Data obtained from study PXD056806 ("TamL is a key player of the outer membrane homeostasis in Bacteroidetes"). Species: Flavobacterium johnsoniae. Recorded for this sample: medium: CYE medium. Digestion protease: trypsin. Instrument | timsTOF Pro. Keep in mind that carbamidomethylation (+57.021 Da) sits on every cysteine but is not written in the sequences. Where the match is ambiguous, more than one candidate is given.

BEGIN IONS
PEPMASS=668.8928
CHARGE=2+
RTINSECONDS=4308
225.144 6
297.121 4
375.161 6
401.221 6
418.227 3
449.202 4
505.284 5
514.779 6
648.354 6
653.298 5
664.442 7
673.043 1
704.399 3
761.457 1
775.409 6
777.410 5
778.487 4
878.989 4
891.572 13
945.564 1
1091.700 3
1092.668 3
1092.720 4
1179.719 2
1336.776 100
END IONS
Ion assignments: [(664.442, "y5"), (778.487, "y6"), (891.572, "y7"), (1091.700, "y9"), (761.457, "y6-NH3"), (1336.776, "prec")]
Match: SASSLINYLLKK, probability 90%
Modifications: none | Intensity explained: 62% | Bonds covered: 4 of 11 | Precursor neutral mass: 1335.771 Da | Residues the ladder does not order: S1-S3, S4-L5, Y8-K12